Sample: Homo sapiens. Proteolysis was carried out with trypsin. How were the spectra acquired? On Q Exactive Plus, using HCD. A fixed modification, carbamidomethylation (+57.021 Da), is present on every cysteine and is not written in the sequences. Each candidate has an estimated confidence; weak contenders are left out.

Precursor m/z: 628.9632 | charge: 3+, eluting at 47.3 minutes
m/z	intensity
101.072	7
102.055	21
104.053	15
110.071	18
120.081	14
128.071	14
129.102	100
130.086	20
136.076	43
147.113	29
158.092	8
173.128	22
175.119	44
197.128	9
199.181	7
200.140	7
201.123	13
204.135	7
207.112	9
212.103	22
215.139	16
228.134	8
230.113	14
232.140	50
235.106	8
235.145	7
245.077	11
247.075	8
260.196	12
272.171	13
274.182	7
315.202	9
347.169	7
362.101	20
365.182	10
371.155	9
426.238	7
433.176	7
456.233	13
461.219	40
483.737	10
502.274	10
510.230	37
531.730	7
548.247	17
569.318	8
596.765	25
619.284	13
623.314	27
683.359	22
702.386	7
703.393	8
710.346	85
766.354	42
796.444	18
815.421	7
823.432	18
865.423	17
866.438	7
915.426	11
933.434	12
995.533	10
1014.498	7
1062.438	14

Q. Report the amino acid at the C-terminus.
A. That is arginine (R).

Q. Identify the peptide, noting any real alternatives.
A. AKKDDMDEEISIYDGR (0.98)

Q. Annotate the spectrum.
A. {"E immonium": 102.055, "M immonium": 104.053, "Y immonium": 136.076, "y1-NH3": 158.092, "y1": 175.119, "b2": 200.140, "y2": 232.140, "y3": 347.169, "int(DDM)": 362.101, "b4-NH3": 426.238, "y4": 510.230, "y5": 623.314, "y6": 710.346, "y7": 823.432, "b9": 1062.438}